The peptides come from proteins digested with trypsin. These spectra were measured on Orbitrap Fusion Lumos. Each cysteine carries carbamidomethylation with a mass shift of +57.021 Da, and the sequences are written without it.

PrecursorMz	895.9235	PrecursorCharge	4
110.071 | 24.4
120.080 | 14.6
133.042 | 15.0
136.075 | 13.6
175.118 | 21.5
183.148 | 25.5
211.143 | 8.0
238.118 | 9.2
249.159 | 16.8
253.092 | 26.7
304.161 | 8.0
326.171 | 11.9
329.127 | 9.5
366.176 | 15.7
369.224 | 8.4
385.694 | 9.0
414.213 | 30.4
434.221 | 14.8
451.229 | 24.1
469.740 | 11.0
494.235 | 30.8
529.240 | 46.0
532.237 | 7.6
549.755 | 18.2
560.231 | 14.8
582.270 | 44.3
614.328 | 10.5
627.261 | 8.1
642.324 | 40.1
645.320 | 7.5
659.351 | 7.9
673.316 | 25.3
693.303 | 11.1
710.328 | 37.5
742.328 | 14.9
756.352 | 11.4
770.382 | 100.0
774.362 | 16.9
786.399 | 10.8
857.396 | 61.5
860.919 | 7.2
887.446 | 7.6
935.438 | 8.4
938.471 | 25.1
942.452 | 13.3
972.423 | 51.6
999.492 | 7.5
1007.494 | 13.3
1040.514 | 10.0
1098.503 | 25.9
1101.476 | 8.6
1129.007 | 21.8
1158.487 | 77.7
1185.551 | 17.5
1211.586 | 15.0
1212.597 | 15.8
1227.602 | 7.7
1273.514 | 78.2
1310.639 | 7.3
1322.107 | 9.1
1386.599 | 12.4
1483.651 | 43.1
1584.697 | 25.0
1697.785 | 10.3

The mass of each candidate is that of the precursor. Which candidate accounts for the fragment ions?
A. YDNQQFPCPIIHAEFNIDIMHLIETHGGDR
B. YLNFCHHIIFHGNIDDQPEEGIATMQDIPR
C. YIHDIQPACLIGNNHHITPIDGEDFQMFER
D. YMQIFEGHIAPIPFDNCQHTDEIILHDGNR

The peptide is YIHDIQPACLIGNNHHITPIDGEDFQMFER (C). Matches (b and y ions) = 4 for A, 3 for B, 29 for C and 1 for D.

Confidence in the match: almost certain
Marked peaks: 770.382 b6; 1273.514 y10; 1158.487 y9; 857.396 y6; 972.423 y7; 529.240 b4; 582.270 y4; 1483.651 y12; 642.324 b5; 710.328 y5; 494.235 int. HDIQ; 414.213 b3; 253.092 int. HD; 1098.503 b9; 183.148 int. PI-CO; 938.471 b8; 1584.697 y13; 110.071 imm. H; 451.229 y3; 1129.007 y19++; 175.118 y1; 549.755 b9++; 1185.551 y20++; 249.159 a2; 1212.597 b10 iso1; 366.176 int. IHD; 1211.586 b10; 133.042 imm. C(cam); 742.328 y12++; 434.221 b7++; 120.080 imm. F; 136.075 imm. Y; 942.452 b16++; 1386.599 y11; 326.171 int. PID; 693.303 y5-NH3; 469.740 b8++; 614.328 a5; 1697.785 y14; 1040.514 b18-H2O++; 329.127 int. PAC; 1322.107 y22++; 385.694 b6++; 627.261 int. PIDGED; 211.143 int. PI; 304.161 y2